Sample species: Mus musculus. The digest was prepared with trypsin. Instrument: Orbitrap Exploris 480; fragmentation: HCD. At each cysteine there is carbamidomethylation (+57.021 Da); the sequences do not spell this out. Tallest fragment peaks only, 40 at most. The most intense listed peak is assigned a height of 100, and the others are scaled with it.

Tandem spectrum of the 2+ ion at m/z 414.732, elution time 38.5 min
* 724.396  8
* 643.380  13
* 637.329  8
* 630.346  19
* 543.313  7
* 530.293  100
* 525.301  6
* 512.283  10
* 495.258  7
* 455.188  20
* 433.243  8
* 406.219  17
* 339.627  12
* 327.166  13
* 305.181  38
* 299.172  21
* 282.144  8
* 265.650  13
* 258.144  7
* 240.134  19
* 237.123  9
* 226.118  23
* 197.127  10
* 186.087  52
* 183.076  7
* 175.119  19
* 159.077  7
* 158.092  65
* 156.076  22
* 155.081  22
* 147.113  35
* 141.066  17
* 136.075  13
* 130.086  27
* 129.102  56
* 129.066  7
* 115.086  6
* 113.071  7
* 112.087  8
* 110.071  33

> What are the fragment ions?
129.102 y1-H2O, 130.086 y1-NH3, 141.066 TG-H2O internal, 147.113 y1, 158.092 a2, 159.077 TG internal, 186.087 b2, 226.118 PQ internal, 265.650 y5(2+), 282.144 b3-NH3, 299.172 b3, 305.181 y3, 327.166 PQT internal, 406.219 precursor-NH3(2+), 433.243 y4, 512.283 y5-H2O, 530.293 y5, 643.380 y6

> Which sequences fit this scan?
1. NAIPQTGK [near certain, 99%]

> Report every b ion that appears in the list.
b2 and b3.

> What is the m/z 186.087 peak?
Ion: b2. m/z: 186.087. Corresponds to the first 2 residues (NA), charge 1+.

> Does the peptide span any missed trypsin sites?
None.

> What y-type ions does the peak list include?
y1, y3, y4, y5 and y6.